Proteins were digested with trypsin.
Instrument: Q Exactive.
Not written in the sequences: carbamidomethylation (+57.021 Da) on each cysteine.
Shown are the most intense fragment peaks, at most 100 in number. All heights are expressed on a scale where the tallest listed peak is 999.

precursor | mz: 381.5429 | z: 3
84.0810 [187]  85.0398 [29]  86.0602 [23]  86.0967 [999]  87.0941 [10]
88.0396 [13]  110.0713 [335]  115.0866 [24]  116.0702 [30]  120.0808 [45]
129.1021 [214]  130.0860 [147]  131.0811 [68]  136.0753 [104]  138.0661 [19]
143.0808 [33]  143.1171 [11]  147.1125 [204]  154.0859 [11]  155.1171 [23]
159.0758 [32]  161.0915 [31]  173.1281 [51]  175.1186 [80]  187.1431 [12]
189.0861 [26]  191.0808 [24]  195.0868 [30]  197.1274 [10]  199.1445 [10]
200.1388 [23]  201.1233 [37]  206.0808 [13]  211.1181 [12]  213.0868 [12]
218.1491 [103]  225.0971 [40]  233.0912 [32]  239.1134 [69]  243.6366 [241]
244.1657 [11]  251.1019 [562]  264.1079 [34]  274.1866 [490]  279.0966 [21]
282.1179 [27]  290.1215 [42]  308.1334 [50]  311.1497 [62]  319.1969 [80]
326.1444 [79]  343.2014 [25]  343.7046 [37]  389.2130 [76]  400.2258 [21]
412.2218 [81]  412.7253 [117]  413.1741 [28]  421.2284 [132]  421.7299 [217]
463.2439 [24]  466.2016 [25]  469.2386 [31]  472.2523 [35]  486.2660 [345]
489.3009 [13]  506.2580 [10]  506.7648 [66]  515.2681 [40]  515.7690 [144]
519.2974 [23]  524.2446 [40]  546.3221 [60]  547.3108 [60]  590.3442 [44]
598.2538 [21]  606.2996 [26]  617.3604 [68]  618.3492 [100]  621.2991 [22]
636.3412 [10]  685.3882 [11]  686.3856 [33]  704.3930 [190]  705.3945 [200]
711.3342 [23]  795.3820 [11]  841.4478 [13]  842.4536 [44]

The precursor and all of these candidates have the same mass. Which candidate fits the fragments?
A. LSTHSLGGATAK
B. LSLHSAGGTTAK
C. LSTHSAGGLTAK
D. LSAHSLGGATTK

C - LSTHSAGGLTAK. Matched b and y ions per candidate: 10 for A, 6 for B, 13 for C and 3 for D.

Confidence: confident
Fragment matches: y1 at 147.1125 | y2 at 218.1491 | y3 at 319.1969 | y5 at 489.3009 | y6 at 546.3221 | y7 at 617.3604 | y8 at 704.3930 | y9 at 841.4478 | y9^2 at 421.2284 | y11^2 at 515.2681 | b2 at 201.1233 | b8 at 711.3342 | b10^2 at 463.2439 | y1-H2O at 129.1021 | y1-NH3 at 130.0860 | y2-H2O at 200.1388 | y8-H2O at 686.3856 | y9-H2O^2 at 412.2218 | y11-H2O^2 at 506.2580 | a2 at 173.1281 | int(STH-H2O) at 308.1334 | int(STH) at 326.1444 | int(STHS) at 413.1741 | Imm-K-NH3 at 84.0810 | Imm-L/I at 86.0967 | Imm-H at 110.0713